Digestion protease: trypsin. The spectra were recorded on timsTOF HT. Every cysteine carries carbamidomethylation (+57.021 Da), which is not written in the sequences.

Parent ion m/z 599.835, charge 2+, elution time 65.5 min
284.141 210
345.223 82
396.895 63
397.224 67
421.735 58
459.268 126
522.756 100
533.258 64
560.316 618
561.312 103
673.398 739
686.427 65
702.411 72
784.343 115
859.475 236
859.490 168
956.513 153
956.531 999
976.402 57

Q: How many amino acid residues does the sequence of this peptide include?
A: Peptide length = 10 residues.

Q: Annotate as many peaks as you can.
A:
y(8): 956.531
y(6): 673.398
y(5): 560.316
y(7): 859.475
internal-PW: 284.141
y(4): 459.268
y(3): 345.223
internal-PWI: 397.224
y(7)-NH3(2+): 421.735

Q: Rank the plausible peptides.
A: LEPWITNAVR, 0.99

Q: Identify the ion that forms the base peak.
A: The ion y(8) gives the peak at m/z 956.531; it corresponds to the last 8 residues (PWITNAVR), charge 1+.